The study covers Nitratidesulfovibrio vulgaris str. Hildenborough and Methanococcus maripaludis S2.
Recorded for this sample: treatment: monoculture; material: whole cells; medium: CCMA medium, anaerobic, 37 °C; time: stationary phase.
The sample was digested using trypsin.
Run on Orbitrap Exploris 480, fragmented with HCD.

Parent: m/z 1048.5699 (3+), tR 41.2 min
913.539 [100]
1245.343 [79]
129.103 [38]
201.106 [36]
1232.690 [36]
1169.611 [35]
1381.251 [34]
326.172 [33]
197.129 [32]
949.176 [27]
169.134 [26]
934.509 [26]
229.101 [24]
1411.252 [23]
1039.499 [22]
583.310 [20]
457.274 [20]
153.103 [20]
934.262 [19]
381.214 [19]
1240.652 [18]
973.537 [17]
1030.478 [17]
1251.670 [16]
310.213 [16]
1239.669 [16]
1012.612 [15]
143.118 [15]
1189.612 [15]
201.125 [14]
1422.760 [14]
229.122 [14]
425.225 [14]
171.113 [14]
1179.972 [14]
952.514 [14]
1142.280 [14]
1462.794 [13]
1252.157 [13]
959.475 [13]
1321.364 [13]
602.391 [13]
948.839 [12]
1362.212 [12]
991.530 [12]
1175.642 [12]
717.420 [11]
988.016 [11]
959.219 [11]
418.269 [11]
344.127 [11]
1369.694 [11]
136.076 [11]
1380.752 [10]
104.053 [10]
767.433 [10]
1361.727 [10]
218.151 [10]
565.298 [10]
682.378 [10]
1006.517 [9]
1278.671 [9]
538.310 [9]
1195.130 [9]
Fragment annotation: y1-H2O at 129.103 | immonium Y at 136.076 | a2 at 143.118 | b2-H2O at 153.103 | b2 at 171.113 | b7 at 767.433 | y23 3+ at 948.839 | y23 3+ M+1 at 949.176 | b16 2+ at 952.514 | b17 2+ at 988.016 | y9 at 1169.611 | y10 at 1240.652 | y11 at 1369.694 | y23 2+ at 1422.760
Peptide: GIEPEKLLYVEIFDKEAPTTAWYFRK (0.60)
Measured neutral mass: 3142.688 Da
Apparently also in the isolation window: IDPMPVITGDVKYPSDLNEKFEKLNIGYVPVDALSIAK (4+, m/z 1048.07): y2 at 218.151 | b3 at 326.172 | y4 at 418.269 | y6 at 602.391 | y7 at 717.420 | y9 at 913.539 | y10 at 1012.612 | y12 at 1232.690